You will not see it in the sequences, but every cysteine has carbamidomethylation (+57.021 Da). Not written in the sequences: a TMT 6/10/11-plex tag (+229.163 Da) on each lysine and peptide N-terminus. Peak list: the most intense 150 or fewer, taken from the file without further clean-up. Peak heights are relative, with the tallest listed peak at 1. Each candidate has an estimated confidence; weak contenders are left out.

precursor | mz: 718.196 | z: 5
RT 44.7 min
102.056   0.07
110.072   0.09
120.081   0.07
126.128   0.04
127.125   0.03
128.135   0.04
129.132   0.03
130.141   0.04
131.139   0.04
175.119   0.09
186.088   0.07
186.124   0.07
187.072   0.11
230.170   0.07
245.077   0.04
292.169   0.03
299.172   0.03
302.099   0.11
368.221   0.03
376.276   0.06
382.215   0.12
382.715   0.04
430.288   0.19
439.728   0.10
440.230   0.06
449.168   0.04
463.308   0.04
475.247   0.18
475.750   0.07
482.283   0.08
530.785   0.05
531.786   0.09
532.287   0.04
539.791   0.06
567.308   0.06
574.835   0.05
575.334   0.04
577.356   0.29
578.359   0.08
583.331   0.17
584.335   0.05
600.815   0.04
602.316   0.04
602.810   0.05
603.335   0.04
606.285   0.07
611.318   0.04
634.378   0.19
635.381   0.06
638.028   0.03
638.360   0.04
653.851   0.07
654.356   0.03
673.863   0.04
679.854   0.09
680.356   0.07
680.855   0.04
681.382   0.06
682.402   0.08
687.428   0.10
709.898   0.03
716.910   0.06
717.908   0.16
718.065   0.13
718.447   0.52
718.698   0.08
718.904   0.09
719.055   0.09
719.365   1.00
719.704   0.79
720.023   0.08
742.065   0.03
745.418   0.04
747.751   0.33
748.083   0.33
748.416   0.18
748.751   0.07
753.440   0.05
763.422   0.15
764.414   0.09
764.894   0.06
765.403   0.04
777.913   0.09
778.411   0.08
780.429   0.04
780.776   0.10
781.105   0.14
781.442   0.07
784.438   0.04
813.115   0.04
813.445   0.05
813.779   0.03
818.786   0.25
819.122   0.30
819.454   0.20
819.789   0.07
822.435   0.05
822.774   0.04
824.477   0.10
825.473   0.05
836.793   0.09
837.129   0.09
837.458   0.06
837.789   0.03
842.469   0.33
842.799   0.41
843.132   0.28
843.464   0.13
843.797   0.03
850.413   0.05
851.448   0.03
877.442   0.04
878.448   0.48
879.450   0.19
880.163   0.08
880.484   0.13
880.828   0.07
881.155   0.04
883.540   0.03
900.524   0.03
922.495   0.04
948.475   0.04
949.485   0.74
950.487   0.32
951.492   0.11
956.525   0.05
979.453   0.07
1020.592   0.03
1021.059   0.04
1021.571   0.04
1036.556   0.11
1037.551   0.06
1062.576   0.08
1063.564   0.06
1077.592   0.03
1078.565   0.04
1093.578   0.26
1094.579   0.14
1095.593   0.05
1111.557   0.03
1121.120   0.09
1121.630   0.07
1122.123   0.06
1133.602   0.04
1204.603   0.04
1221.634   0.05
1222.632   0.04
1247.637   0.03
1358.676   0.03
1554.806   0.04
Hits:
- SIFGEDALANVSIEKPVHQGPDAAVTGHIR | 0.99
Mods: only the fixed ones
Chemical formula: C153[13C]8H258N42[15N]2O48
Calculated monoisotopic mass: 3585.9309 Da
Bond coverage: 24 of 29
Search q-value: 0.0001
Organism: Rattus norvegicus
Neutral mass: 3585.944 Da
Residues whose order the peaks leave open: S1-I2, P16-V17, P21-D22, G27-I29
Peak annotations:
y1	175.12
y4	482.28
y5	583.33
y5++	292.17
y6	682.40
y7	753.44
y8	824.48
y10	1036.56
y11	1093.58
y12	1221.63
y12++	611.32
y13	1358.68
y13++	679.85
y15	1554.81
y15++	777.91
y16+++	638.03
y17++	1021.06
y18++	1077.59
y19++	1121.12
y19+++	747.75
y20+++	780.78
y21+++	818.79
y22+++	842.47
y23+++	880.16
b2	430.29
b3	577.36
b4	634.38
b5	763.42
b6	878.45
b7	949.49
b8	1062.58
b9	1133.60
b10	1247.64
y7-H2O++	368.22
y12-NH3	1204.60
y12-H2O++	602.32
y12-NH3++	602.81
b5-H2O	745.42
internal-AN	186.09
internal-GE	187.07
internal-ED	245.08
internal-LAN	299.17
internal-GED	302.10
internal-FGED	449.17
internal-SIEK	687.43
E immonium	102.06
H immonium	110.07
F immonium	120.08
tag ion	230.17
tag reporter	126.13
tag reporter	127.13
tag reporter	128.14
tag reporter	129.13
tag reporter	130.14
tag reporter	131.14
b3 isotope	578.36
y5 isotope	584.34
b4 isotope	635.38
y16+++ isotope	638.36
y13++ isotope	680.36
y13++ 2nd isotope	680.86
y19+++ isotope	748.08
y19+++ 2nd isotope	748.42
y19+++ 3rd isotope	748.75
y15++ isotope	778.41
y20+++ isotope	781.11
y20+++ 2nd isotope	781.44
y21+++ isotope	819.12
y21+++ 2nd isotope	819.45
y21+++ 3rd isotope	819.79
y8 isotope	825.47
y22+++ isotope	842.80
y22+++ 2nd isotope	843.13
y22+++ 3rd isotope	843.46
b6 isotope	879.45
b7 isotope	950.49
b7 2nd isotope	951.49
y10 isotope	1037.55
y11 isotope	1094.58
y19++ isotope	1121.63
y19++ 2nd isotope	1122.12
y12 isotope	1222.63

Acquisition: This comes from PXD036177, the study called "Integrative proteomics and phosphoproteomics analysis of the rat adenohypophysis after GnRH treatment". Organism of origin: Rattus norvegicus. The sample: material: adenohypophysis; multiplexed conditions: negative control and GnRH (gonadorelin) treated. Enzyme: trypsin. Instrument = Q Exactive HF; fragmentation = HCD.